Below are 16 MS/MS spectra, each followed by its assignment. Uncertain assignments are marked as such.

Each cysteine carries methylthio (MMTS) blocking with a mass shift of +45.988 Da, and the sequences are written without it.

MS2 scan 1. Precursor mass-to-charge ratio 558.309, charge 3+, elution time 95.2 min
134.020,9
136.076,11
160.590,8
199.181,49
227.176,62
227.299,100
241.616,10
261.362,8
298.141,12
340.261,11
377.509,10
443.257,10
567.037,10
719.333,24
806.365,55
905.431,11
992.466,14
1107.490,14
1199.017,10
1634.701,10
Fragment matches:
199.181: a2
227.176: b2
340.261: b3
719.333: y7
806.365: y8
905.431: y9
992.466: y10
1107.490: y11
Rank 1: LLLLLDSVSGT(-18.01)SETSR (0.10) / LLLLLDSVSGTSET(-18.01)SR (0.10) / LLLLLDSVSGTS(-18.01)ETSR (0.05) / LLLLLDSVSGTSETS(-18.01)R (0.05) / another sequence or form (0.70)
Too few site-determining ions to place the modification firmly.
Neutral mass: 1671.905 Da

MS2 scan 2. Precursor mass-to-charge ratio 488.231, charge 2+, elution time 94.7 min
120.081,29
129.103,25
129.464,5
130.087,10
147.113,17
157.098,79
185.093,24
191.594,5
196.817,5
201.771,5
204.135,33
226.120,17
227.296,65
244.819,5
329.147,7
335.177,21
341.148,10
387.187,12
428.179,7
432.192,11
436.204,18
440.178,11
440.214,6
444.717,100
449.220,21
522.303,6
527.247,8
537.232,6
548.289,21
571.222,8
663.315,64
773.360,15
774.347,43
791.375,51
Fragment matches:
129.103: y1-H2O
130.087: y1-NH3
147.113: y1
157.098: a2
185.093: b2
204.135: y2
226.120: internal PQ
329.147: internal DVN
335.177: y3
341.148: internal PQD
387.187: y7-H2O^2+
428.179: b4
432.192: y4-NH3
436.204: y8-NH3^2+
440.214: internal PQDV
444.717: y8^2+
449.220: y4
527.247: b5
548.289: y5
663.315: y6
773.360: y7-H2O
774.347: y7-NH3
791.375: y7
Rank 1: SPQDVNMGK (0.99)
Modified residues: none | Bond coverage: 8 of 8 | Neutral mass: 974.447 Da | Peptide ends: one end was not made by the enzyme

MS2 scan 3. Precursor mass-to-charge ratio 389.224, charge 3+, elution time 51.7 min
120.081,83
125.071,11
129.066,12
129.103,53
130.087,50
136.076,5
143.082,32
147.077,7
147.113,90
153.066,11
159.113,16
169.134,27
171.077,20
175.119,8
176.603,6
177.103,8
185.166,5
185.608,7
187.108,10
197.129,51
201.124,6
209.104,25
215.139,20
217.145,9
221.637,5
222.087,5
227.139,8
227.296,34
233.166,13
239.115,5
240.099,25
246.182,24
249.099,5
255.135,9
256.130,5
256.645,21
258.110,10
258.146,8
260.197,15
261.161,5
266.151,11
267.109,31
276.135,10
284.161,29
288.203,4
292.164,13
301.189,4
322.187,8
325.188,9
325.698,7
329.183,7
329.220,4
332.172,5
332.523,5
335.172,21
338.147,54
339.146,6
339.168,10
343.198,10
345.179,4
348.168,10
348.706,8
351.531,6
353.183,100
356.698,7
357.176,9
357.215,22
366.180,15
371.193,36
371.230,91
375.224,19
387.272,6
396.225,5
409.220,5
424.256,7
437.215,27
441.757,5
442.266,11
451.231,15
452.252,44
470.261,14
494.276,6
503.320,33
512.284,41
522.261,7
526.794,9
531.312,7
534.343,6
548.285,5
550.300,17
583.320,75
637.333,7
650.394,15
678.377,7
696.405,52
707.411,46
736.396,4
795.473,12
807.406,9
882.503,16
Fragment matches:
129.103: y1-H2O
130.087: y1-NH3
147.113: y1
159.113: internal SV-CO
169.134: a2
187.108: internal SV
197.129: b2
209.104: internal AH
239.115: internal HE-CO
246.182: y2
249.099: internal HE-H2O
256.645: y4^2+
266.151: b3-H2O
267.109: internal HE
284.161: b3
292.164: y5^2+
322.187: internal IAH
338.147: internal AHE
343.198: a4
348.168: internal HEV-H2O
348.706: y6^2+
353.183: b4-H2O
357.215: y3-H2O
366.180: internal HEV
371.193: b4
371.230: internal SVIA
375.224: y3
396.225: b8^2+
437.215: internal AHEV
441.757: y8^2+
442.266: a5
451.231: internal IAHE
452.252: b5-H2O
470.261: b5
494.276: y4-H2O
512.284: y4
583.320: y5
696.405: y6
795.473: y7
882.503: y8
Rank 1: (+26.02)-IGSSVIAHEVK (0.85) / another sequence or form (0.15)
Modified residues: an acetaldehyde adduct on the N-terminus | Bond coverage: 9 of 10 | Neutral mass: 1164.650 Da

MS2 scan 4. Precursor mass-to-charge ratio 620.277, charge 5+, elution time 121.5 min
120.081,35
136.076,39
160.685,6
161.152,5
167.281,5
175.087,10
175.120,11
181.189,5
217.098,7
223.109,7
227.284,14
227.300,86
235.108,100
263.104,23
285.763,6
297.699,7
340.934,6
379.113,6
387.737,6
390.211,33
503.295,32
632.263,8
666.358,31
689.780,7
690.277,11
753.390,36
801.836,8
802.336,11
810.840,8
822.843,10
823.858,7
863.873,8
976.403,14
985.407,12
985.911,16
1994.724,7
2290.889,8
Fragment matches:
120.081: F immonium
136.076: Y immonium
175.120: y1
235.108: a2
263.104: b2
390.211: y3
503.295: y4
632.263: y10^2+
666.358: y5
689.780: y11^2+
690.277: y11^2+ 13C
753.390: y6
801.836: y13-H2O^2+
802.336: y13-H2O^2+ 13C
810.840: y13^2+
985.407: b17-H2O^2+
985.911: b17-NH3^2+
Rank 1: DFETAIQHYSTAIEIDDEDISYLTNR + a calcium ion in place of two protons (+37.947 Da) (site open) (0.40) / another sequence or form (0.60)
Neutral mass: 3096.349 Da

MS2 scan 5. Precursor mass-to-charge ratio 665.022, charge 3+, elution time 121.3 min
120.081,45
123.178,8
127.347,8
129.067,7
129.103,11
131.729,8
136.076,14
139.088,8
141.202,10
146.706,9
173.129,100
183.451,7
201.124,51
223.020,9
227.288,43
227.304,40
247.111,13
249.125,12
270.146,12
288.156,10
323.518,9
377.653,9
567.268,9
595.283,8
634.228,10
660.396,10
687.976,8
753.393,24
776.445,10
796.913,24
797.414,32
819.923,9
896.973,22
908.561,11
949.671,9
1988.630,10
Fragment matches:
129.103: y1-H2O
173.129: y3^2+
201.124: b2
270.146: b3-H2O
288.156: b3
660.396: y6
753.393: y15^2+
796.913: y16^2+
797.414: y16^2+ 13C
896.973: y18^2+
Rank 1: SLSISPAADAVDLALDSVVK + a sodium ion in place of a proton (+21.982 Da) (site open) (0.40) / another sequence or form (0.60)
Neutral mass: 1992.044 Da

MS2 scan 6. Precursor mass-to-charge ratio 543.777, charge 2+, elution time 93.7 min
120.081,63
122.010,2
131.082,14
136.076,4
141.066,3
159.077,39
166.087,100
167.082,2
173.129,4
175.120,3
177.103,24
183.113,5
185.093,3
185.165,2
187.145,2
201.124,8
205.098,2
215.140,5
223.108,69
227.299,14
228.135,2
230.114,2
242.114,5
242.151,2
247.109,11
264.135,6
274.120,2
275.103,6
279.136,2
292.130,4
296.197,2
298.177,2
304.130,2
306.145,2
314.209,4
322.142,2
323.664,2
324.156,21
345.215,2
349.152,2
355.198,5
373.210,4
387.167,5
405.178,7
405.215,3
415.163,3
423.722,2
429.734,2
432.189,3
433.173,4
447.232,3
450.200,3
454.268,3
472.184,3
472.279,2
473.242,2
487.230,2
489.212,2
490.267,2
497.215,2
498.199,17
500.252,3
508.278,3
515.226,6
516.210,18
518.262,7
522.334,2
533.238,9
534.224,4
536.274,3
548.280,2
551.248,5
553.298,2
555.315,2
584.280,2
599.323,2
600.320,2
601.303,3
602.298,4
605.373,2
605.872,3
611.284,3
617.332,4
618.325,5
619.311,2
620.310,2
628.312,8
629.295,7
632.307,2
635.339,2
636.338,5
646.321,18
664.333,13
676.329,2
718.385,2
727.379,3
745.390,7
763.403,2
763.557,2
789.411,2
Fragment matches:
120.081: F immonium
131.082: internal GT-CO
136.076: Y immonium
141.066: internal GT-H2O
159.077: internal GT
166.087: y1
173.129: internal VT-CO
183.113: internal VT-H2O
187.145: internal TL-CO
201.124: internal VT
205.098: y2-H2O
215.140: internal TL
223.108: y2
264.135: a2
274.120: b2-H2O
275.103: b2-NH3
292.130: b2
296.197: internal TLV-H2O
304.130: internal YGT-H2O
306.145: y3-H2O
314.209: internal TLV
322.142: internal YGT
324.156: y3
349.152: b3
373.210: internal GTTL
405.215: y4-H2O
432.189: b4-H2O
433.173: b4-NH3
450.200: b4
533.238: b5-H2O
534.224: b5-NH3
551.248: b5
636.338: a6
646.321: b6-H2O
664.333: b6
745.390: b7-H2O
763.403: b7
Rank 1: QYGTTLVTGF (0.99)
Modified residues: none | Bond coverage: 8 of 9 | Neutral mass: 1085.539 Da | Peptide ends: one end was not made by the enzyme

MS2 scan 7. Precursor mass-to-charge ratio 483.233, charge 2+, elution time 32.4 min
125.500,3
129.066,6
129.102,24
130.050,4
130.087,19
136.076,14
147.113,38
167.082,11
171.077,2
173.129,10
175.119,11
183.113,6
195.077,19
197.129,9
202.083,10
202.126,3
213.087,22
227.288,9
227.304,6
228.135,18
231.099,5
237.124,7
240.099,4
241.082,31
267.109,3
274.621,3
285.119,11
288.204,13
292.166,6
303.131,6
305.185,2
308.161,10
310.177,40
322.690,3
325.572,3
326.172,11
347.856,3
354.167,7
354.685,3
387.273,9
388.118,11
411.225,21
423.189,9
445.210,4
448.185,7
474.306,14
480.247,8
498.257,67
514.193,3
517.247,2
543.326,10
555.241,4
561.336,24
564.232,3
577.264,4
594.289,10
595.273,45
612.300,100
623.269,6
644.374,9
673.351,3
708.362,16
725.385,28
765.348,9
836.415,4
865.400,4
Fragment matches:
129.102: y1-H2O
130.087: y1-NH3
136.076: Y immonium
147.113: y1
202.083: internal NS
213.087: a2
228.135: internal IN
241.082: b2
285.119: internal NST-H2O
292.166: y2-H2O
303.131: internal NST
310.177: y2
326.172: a3
354.167: b3
354.685: y6-NH3^2+
411.225: y3
480.247: y4-H2O
498.257: y4
555.241: b5
594.289: y5-H2O
595.273: y5-NH3
612.300: y5
708.362: y6-NH3
725.385: y6
836.415: y7
Rank 1: EE(-18.01)INSTYK (0.55) / E(-18.01)EINSTYK (0.35)
Too few site-determining ions to place the modification firmly.
Protein's organism: Arabidopsis thaliana | Neutral mass: 964.451 Da

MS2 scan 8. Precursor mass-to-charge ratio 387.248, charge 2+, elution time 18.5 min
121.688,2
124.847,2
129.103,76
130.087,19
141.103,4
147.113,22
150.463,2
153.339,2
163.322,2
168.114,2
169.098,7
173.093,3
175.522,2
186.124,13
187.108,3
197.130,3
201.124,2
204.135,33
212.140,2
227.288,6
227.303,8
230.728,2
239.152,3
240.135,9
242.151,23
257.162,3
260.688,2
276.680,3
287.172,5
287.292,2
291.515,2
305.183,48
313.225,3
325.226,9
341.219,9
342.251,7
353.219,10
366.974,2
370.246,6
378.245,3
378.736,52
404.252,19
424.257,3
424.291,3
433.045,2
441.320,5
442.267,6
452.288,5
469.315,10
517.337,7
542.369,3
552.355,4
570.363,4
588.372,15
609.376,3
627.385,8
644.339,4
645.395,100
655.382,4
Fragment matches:
129.103: y1-H2O
130.087: y1-NH3
147.113: y1
168.114: b2-H2O
169.098: b2-NH3
186.124: b2
187.108: y2-NH3
201.124: internal LS
204.135: y2
239.152: b3-H2O
240.135: b3-NH3
242.151: internal GAL
257.162: b3
276.680: b6-H2O^2+
342.251: a4
353.219: b4-NH3
370.246: b4
378.245: prec-H2O^2+
378.736: prec-NH3^2+
404.252: y4
517.337: y5
542.369: a6
552.355: b6-H2O
570.363: b6
588.372: y6
609.376: b7-H2O
627.385: b7
645.395: y7
Rank 1: KGALLSGK (0.99)
Modified residues: none | Bond coverage: 6 of 7 | Neutral mass: 772.481 Da | Peptide ends: one end was not made by the enzyme

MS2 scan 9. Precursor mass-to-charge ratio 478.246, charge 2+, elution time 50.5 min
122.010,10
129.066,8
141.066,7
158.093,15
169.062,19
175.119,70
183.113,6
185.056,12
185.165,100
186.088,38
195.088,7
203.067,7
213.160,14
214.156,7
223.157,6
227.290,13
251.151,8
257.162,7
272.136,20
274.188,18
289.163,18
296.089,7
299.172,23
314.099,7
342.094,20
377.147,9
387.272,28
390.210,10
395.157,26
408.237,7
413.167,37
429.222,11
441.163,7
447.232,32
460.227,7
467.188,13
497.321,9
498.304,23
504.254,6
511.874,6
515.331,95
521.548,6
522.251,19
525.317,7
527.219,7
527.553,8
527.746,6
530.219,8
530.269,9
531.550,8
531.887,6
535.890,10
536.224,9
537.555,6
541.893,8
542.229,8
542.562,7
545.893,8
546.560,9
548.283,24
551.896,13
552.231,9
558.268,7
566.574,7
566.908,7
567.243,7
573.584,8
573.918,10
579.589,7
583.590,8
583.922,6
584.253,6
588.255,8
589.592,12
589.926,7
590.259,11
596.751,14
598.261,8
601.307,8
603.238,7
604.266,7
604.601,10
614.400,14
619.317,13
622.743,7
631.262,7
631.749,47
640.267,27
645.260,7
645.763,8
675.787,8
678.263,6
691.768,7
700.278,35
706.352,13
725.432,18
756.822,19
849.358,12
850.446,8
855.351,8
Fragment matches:
158.093: y1-NH3
175.119: y1
203.067: a2
257.162: y2-NH3
274.188: y2
314.099: a3
342.094: b3
387.272: y3
413.167: a4
441.163: b4
497.321: y4-H2O
498.304: y4-NH3
515.331: y4
614.400: y5
725.432: y6
Rank 1: DDE(-18.01)VQIVR (0.65) / D(-18.01)DEVQIVR (0.15) / DD(-18.01)EVQIVR (0.15)
Too few site-determining ions to place the modification firmly.
Protein's organism: Arabidopsis thaliana | Neutral mass: 954.477 Da

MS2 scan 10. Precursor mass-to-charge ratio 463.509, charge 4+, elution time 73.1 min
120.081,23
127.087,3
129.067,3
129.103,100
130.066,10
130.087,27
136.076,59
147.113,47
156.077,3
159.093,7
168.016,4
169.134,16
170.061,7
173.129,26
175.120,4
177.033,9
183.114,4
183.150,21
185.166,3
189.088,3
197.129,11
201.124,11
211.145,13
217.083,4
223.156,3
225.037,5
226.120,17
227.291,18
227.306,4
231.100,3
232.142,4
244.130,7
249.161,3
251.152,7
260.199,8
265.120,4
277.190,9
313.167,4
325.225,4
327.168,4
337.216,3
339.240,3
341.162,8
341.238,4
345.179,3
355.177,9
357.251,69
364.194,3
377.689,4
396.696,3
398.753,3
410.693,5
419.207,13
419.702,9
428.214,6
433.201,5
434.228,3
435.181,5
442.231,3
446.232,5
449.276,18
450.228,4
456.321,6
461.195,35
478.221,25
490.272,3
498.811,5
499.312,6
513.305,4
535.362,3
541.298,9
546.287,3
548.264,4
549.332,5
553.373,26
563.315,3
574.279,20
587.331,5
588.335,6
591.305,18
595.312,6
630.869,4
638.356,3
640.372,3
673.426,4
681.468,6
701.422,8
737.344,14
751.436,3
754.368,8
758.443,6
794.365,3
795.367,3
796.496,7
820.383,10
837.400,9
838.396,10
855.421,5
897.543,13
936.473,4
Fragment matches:
127.087: a1
129.103: y1-H2O
130.087: y1-NH3
136.076: Y immonium
147.113: y1
159.093: W immonium
169.134: internal PV-CO
173.129: internal TV-CO
183.114: internal TV-H2O
183.150: internal PI-CO
189.088: internal TD-CO
197.129: internal PV
201.124: internal TV
211.145: internal PI
217.083: internal TD
223.156: internal HL-CO
231.100: b3-NH3^2+
244.130: internal DK
251.152: internal HL
260.199: y2
265.120: internal YT
277.190: y5^2+
313.167: a2
325.225: internal KPV
327.168: internal TDK-H2O
339.240: y3-H2O
341.162: b2
341.238: y6^2+
345.179: internal TDK
357.251: y3
377.689: b5^2+
398.753: y7^2+
419.207: b6-H2O^2+
419.702: b6-NH3^2+
428.214: b6^2+
442.231: internal TDKP
449.276: y8^2+
450.228: a3
456.321: y4
461.195: b3-NH3
478.221: b3
498.811: y9^2+
549.332: y10^2+
553.373: y5
563.315: a4
574.279: b4-NH3
591.305: b4
630.869: y11^2+
681.468: y6
737.344: b5-NH3
754.368: b5
796.496: y7
837.400: b6-H2O
838.396: b6-NH3
855.421: b6
897.543: y8
936.473: b7-H2O
Rank 1: (+26.02)-QWHLYTVTDKPVPIK (0.75) / another sequence or form (0.25)
Neutral mass: 1850.007 Da

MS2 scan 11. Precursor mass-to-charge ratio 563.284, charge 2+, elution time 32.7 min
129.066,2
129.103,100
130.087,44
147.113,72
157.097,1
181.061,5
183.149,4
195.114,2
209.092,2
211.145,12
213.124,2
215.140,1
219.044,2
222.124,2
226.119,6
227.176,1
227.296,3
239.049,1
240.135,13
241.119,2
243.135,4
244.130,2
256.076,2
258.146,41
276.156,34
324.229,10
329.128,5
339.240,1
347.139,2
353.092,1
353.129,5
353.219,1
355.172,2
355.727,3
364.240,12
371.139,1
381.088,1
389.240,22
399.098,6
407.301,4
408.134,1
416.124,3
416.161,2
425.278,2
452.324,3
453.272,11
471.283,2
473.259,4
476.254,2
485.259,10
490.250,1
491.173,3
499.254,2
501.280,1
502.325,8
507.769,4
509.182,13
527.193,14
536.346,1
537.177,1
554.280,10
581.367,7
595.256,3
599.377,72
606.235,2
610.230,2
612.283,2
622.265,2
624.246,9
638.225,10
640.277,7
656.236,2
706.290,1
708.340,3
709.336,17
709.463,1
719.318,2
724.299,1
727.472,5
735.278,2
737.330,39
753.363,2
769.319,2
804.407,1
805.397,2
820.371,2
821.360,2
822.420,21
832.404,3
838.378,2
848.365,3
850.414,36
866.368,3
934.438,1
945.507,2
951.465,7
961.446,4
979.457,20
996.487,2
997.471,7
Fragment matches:
129.103: y1-H2O
130.087: y1-NH3
147.113: y1
215.140: internal IE-CO
226.119: b2-H2O
227.176: internal LI
243.135: internal IE
244.130: b2
258.146: y2-H2O
276.156: y2
389.240: y3
502.325: y4
554.280: prec-H2O^2+
606.235: b5-H2O
624.246: b5
709.336: a6
719.318: b6-H2O
737.330: b6
822.420: a7
832.404: b7-H2O
850.414: b7
951.465: a8
961.446: b8-H2O
979.457: b8
997.471: y8
Rank 1: KDRDALIEK with a calcium ion in place of two protons (+37.947 Da) (unlocalised) (0.90)
Neutral mass: 1124.553 Da

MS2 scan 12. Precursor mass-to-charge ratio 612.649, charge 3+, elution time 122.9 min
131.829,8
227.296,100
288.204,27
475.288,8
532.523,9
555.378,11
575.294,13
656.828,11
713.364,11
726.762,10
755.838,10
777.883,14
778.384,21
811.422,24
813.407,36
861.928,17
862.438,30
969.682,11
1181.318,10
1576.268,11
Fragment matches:
288.204: y2
656.828: y12^2+
713.364: y13^2+
777.883: y14^2+
778.384: y14^2+ 13C
811.422: b8
813.407: y15^2+
861.928: y16^2+
Rank 1: IPAEIASEIETAVSDLR with a sodium ion in place of a proton (+21.982 Da); the site is not settled (0.40) / another sequence or form (0.60)
Neutral mass: 1834.925 Da

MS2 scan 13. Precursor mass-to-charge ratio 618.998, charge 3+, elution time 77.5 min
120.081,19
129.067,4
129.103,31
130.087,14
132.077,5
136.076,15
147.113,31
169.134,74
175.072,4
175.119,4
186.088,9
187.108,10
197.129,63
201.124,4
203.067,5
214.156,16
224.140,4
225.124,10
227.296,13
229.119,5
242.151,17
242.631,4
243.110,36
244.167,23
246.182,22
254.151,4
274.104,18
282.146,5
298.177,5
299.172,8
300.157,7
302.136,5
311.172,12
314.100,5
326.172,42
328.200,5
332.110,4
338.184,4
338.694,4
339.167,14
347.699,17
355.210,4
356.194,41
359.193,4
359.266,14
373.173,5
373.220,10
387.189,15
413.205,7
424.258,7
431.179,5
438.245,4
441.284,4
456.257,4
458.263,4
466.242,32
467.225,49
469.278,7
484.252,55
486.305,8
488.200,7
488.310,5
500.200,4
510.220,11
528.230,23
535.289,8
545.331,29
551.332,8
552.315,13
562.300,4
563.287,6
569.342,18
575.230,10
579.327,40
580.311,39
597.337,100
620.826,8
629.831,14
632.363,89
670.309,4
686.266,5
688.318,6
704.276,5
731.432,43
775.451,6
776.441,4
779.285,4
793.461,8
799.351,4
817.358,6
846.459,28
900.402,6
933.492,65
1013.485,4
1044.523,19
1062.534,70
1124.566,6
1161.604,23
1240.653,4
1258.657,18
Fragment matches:
129.103: y1-H2O
130.087: y1-NH3
147.113: y1
169.134: internal PV-CO
175.072: internal SD-CO
186.088: internal GQ
187.108: internal VS
197.129: internal PV
201.124: internal VE-CO
203.067: internal SD
214.156: a2
224.140: b2-H2O
225.124: b2-NH3
229.119: internal VE
242.151: b2
243.110: internal GGQ
246.182: y2
274.104: internal SGE
282.146: b3-NH3
299.172: b3
300.157: internal GEI
302.136: internal SDV
314.100: internal ESD-H2O
326.172: internal PVE
328.200: a4
332.110: internal ESD
338.184: b4-H2O
339.167: b4-NH3
356.194: b4
359.266: y3
373.173: internal VSGE
387.189: internal SGEI
413.205: internal PVES
431.179: internal VESD
456.257: a5
466.242: b5-H2O
467.225: b5-NH3
484.252: b5
488.310: y4
528.230: internal PVESD
545.331: y5
569.342: a6
579.327: b6-H2O
580.311: b6-NH3
597.337: b6
620.826: y12-H2O^2+
629.831: y12^2+
632.363: y6
731.432: y7
775.451: b8-H2O
793.461: b8
846.459: y8
933.492: y9
1044.523: y10-H2O
1062.534: y10
1124.566: b11
1161.604: y11
1240.653: y12-H2O
1258.657: y12
Rank 1: QLGGQIPVESDVSGEIVK (0.99)
Modified residues: none | Bond coverage: 16 of 17 | Neutral mass: 1853.972 Da | Peptide ends: one end was not made by the enzyme

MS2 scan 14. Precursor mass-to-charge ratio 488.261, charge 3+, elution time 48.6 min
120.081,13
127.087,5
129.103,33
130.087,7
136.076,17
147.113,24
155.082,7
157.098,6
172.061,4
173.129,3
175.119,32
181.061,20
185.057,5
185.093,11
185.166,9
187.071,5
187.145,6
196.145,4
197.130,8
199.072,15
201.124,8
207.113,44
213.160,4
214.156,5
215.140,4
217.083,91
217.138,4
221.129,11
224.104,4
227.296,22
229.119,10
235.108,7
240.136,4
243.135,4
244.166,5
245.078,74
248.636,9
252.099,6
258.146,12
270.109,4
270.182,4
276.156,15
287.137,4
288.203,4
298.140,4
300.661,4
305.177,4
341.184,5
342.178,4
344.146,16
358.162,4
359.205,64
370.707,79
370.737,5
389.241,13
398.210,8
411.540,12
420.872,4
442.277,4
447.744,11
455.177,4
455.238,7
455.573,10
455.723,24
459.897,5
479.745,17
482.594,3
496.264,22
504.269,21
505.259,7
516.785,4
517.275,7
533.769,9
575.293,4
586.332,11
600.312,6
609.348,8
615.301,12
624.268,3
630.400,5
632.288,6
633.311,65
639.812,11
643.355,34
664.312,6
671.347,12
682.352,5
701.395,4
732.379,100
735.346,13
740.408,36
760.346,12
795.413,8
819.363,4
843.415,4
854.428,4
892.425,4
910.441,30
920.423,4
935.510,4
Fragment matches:
175.119: y1
185.166: a2
213.160: b2
248.636: y4^2+
305.177: y5^2+
342.178: y3-NH3
359.205: y3
398.210: y7^2+
455.238: y13^3+
455.573: y13^3+ 13C
496.264: y4
575.293: y11^2+
609.348: y5
682.352: y13^2+
795.413: y7
854.428: b9
892.425: y8
Rank 1: VLTTGVN(-17.03)GELHPSR (0.30) / another sequence or form (0.70)
Neutral mass: 1461.761 Da

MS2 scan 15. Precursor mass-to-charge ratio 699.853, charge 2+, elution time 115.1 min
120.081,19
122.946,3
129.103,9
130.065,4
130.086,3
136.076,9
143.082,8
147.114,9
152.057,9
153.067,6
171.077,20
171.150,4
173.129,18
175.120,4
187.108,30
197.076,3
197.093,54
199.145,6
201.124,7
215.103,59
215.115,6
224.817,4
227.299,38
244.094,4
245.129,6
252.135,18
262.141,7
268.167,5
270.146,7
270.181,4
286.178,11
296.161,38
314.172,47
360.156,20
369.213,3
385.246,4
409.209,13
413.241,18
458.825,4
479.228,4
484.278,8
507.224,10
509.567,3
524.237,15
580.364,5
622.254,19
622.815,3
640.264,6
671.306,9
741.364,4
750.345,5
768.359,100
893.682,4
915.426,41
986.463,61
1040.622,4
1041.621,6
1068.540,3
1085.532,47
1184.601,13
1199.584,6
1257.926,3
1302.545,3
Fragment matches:
120.081: F immonium
129.103: y1-H2O
130.086: y1-NH3
147.114: y1
171.150: internal VV-CO
187.108: a2
197.093: b2-H2O
199.145: internal VV
215.103: b2
245.129: internal FP
262.141: y2
270.181: internal VVA
286.178: a3
296.161: b3-H2O
314.172: b3
360.156: internal PFD
385.246: a4
409.209: y3
413.241: b4
484.278: b5
507.224: internal FPFD
524.237: y4
622.254: internal PFDFD
671.306: y5
750.345: y6-H2O
768.359: y6
915.426: y7
986.463: y8
1085.532: y9
1184.601: y10
Rank 1: (+26.02)-TSVVAFPFDFDK (0.90)
Modified residues: an acetaldehyde adduct on the N-terminus | Bond coverage: 10 of 11 | Neutral mass: 1397.691 Da

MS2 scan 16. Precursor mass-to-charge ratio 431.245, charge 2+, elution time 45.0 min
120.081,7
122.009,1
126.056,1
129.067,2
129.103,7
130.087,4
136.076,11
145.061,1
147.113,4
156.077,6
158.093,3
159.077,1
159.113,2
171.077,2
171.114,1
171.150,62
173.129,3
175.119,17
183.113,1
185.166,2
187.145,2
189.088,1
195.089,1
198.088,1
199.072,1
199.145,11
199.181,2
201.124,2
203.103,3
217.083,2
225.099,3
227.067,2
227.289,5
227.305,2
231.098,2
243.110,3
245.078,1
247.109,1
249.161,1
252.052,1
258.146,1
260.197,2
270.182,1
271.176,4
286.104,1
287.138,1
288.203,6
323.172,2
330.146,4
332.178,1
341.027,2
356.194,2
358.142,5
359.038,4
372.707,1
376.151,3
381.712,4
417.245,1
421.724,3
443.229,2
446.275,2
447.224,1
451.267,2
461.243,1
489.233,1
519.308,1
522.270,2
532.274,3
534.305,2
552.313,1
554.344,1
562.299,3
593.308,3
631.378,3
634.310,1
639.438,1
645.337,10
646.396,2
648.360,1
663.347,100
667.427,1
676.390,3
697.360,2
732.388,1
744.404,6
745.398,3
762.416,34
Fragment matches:
136.076: Y immonium
158.093: y1-NH3
171.150: a2
175.119: y1
199.145: b2
271.176: y2-NH3
288.203: y2
323.172: y5-H2O^2+
332.178: y5^2+
358.142: internal E(-18.01)TY-H2O
372.707: y6-H2O^2+
376.151: internal E(-18.01)TY
381.712: y6^2+
451.267: y3
489.233: internal E(-18.01)TYI
534.305: y4-H2O
552.313: y4
645.337: y5-H2O
663.347: y5
744.404: y6-H2O
762.416: y6
Rank 1: VVE(-18.01)TYIR (0.65) / VVET(-18.01)YIR (0.25)
Too few site-determining ions to place the modification firmly.
Neutral mass: 860.475 Da

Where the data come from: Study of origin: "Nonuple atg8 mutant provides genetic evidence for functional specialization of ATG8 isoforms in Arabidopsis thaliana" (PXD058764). Species: Arabidopsis thaliana. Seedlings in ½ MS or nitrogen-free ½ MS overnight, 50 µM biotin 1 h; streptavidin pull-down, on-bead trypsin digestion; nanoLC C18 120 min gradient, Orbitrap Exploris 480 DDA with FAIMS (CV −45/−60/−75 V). Recorded for this sample: strain: Col-0; material: seedlings, 7-day-old; extract: streptavidin pull-down of biotinylated proteins, on-bead trypsin digest. Protease: trypsin. The spectra come from Orbitrap Exploris 480, and fragmentation was by HCD.